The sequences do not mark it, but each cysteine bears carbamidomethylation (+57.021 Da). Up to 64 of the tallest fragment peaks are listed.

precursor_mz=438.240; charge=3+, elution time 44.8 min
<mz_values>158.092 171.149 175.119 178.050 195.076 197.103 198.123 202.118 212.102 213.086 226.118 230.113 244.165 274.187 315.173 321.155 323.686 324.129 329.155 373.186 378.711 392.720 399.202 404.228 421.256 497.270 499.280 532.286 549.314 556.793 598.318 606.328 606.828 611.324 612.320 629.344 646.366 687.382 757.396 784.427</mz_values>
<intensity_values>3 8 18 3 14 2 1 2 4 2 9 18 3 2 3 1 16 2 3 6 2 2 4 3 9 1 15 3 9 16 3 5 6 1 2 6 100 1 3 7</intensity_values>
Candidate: TQVNIQSAQAPR
Conf.: 0.65
Also possible: other, probability 0.35
Assigned peaks:
ion	m/z
y1-NH3	158.092
y1	175.119
a2	202.118
b2-H2O	212.102
b2-NH3	213.086
b2	230.113
y6++	315.173
y11++	606.328
y11++ isotope	606.828
y6-H2O	611.324
y7	757.396

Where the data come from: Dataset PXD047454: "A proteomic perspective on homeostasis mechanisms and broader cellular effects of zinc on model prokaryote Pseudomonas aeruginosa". The sample originates from Pseudomonas aeruginosa PAO1. The sample: material: cells; medium: M9 minimal medium; time: 16 h (mid-log phase). The proteins underwent trypsin digestion. MS used: Q Exactive.